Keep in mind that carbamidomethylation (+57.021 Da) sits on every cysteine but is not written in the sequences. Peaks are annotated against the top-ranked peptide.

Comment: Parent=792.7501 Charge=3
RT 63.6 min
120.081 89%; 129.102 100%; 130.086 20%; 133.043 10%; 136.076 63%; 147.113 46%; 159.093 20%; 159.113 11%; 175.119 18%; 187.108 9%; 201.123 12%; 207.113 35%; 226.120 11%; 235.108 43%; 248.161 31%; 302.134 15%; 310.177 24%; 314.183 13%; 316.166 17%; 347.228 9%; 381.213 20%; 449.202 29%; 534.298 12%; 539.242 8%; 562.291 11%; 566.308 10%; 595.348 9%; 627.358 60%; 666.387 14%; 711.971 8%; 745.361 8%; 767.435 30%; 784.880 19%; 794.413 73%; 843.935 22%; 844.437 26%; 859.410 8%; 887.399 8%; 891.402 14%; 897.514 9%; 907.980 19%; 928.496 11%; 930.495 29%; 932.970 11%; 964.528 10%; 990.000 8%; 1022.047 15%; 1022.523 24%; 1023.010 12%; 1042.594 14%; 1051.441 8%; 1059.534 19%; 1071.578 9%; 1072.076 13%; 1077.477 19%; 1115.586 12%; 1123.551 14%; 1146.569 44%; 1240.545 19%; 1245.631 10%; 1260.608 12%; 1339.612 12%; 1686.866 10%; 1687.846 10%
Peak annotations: y1 +K = 147.113, y2 +Y = 310.177, y3 +A = 381.213, y5 +TI = 595.348, y6 +A = 666.387, y7 +T = 767.435, y8 +Y = 930.495, y9 +E = 1059.534, y10 +S = 1146.569, y11 +V = 1245.631, y15 = 1686.866, y15++ = 843.935, y16++ +K = 907.980, y17++ +I = 964.528, y18++ +D = 1022.047, y19++ +V = 1071.578, b2 +FS = 235.108, b4 +VD = 449.202, b5 +I = 562.291, b10++ = 566.308, b20++ = 1115.586, y1-H2O = 129.102, y1-NH3 = 130.086, b3-H2O = 316.166, b17-H2O++ = 932.970, b18-NH3++ = 990.000, a2 = 207.113, internal SV-CO = 159.113, internal SV = 187.108, internal SVD = 302.134, immonium F = 120.081, immonium Y = 136.076, y15++ 13C = 844.437, y19++ 13C = 1072.076
ID: FSVDIKPSKEVSEYTATIAYK [high]
Elemental formula: C109H170N24O35 | Error: +1.0 ppm | Bonds covered: 15 of 20 | From protein: Vitellogenin domain-containing protein (pum2, A0A8C4GTF6) | Position in protein: 948-968 | Organism: Dicentrarchus labrax | Measured neutral mass: 2375.228 Da | Residues the ladder does not order: F1-S2, P7-E10, T17-I18

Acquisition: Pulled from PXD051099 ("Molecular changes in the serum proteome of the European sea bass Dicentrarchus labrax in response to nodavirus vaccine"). Source organism: Dicentrarchus labrax. Experimental condition: material: blood serum. Digestion was done with trypsin. Spectrometer: Orbitrap Exploris 480.